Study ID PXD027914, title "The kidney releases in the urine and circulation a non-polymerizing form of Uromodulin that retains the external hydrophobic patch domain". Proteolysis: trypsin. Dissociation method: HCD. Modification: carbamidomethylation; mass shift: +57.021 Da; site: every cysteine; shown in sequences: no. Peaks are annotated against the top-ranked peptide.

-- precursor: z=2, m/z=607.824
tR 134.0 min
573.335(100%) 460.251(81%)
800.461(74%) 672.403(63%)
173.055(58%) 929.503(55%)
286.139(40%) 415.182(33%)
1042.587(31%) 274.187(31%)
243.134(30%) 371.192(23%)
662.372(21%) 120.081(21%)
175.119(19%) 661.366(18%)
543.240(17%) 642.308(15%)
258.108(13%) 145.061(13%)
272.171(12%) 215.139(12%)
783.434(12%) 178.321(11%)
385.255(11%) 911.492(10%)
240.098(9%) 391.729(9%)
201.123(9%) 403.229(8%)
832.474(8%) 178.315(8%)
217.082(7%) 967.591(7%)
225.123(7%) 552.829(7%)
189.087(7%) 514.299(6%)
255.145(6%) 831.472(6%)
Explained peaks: y1 +R 175.119; y2 +V 274.187; y3 +E 403.229; y4 +G 460.251; y5 +L 573.335; y6 +V 672.403; y7 +Q 800.461; y8 +E 929.503; y9 +L 1042.587; b1 +[Carbamyl]-E 173.055; b2 +L 286.139; b3 +E 415.182; b4 +Q 543.240; b5 +V 642.308; y7-NH3 783.434; y7-H2O 2+ 391.729; y8-H2O 911.492; a1 145.061; internal-LE-CO 215.139; internal-LE-H2O 225.123; internal-EQ-H2O 240.098; internal-LE 243.134; internal-EQ 258.108; internal-LEQ 371.192
What it could be:
1. [Carbamyl]-ELEQVLGEVR, 90%
Modifications: carbamylation on the N-terminus; Molecular formula: C51H87N15O19; Calculated mass: 1213.6303 Da; Matched intensity: 82%; Bonds covered: 9 of 9; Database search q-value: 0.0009; Observed mass: 1213.633 Da; Residues the ladder does not order: none